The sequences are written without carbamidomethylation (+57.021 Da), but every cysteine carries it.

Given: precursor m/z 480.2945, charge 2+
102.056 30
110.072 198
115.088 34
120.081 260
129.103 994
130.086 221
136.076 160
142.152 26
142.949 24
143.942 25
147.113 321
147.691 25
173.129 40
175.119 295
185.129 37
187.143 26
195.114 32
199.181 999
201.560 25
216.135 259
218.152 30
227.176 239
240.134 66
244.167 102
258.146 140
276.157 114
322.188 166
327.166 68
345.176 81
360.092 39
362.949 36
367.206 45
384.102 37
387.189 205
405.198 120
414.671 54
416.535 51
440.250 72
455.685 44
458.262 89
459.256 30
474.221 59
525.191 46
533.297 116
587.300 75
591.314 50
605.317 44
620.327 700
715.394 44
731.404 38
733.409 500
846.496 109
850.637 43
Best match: LLISKEEK (confidence 0.75) / LLLSKEEK (confidence 0.25)
I/L variants: identical fragment masses.
Neutral mass: 958.574 Da
Marked peaks, taking the likeliest candidate: 102.056 -> imm E | 129.103 -> y1-H2O | 130.086 -> y1-NH3 | 147.113 -> y1 | 199.181 -> a2 | 216.135 -> SK internal | 227.176 -> b2 | 258.146 -> y2-H2O | 276.157 -> y2 | 327.166 -> SKE-H2O internal | 345.176 -> SKE internal | 367.206 -> y6++ | 387.189 -> y3-H2O | 405.198 -> y3 | 458.262 -> ISKE internal | 474.221 -> SKEE internal | 533.297 -> y4 | 620.327 -> y5 | 715.394 -> y6-H2O | 733.409 -> y6 | 846.496 -> y7

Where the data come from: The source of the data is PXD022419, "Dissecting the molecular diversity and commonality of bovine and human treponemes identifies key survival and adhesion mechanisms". Conditions of this sample: material: cell pellet. The proteins had been digested by trypsin. Mass spectrometer: Q Exactive.